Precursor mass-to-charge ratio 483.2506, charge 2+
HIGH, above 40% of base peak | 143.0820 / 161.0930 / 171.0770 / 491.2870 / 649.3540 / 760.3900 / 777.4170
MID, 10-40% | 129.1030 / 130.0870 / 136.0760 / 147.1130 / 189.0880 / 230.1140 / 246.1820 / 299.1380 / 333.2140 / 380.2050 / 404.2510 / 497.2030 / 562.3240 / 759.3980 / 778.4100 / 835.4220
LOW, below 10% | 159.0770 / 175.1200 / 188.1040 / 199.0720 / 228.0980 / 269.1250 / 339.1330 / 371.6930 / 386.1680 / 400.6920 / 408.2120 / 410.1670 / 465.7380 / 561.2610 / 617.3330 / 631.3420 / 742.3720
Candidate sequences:
* STQSASASVK 0.99
Calculated monoisotopic mass: 964.4825 Da
Precursor mass error: +4.3 ppm
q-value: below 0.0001
Measured neutral mass: 964.487 Da
Fragment ions:
| m/z | ion |
|---|---|
| 147.11 | y(1)+ |
| 246.18 | y(2)+ |
| 333.21 | y(3)+ |
| 404.25 | y(4)+ |
| 491.29 | y(5)+ |
| 562.32 | y(6)+ |
| 649.35 | y(7)+ |
| 777.42 | y(8)+ |
| 189.09 | b(2)+ |
| 129.10 | y(1)-H2O+ |
| 130.09 | y(1)-NH3+ |
| 631.34 | y(7)-H2O+ |
| 759.40 | y(8)-H2O+ |
| 760.39 | y(8)-NH3+ |
| 380.21 | y(8)-H2O++ |
| 171.08 | b(2)-H2O+ |
| 299.14 | b(3)-H2O+ |
| 386.17 | b(4)-H2O+ |
| 161.09 | a(2)+ |
| 159.08 | SA internal |
| 230.11 | TQ internal |

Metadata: Material from Arabidopsis thaliana was analysed. Digestion was done with trypsin. For these measurements the instrument was Q Exactive.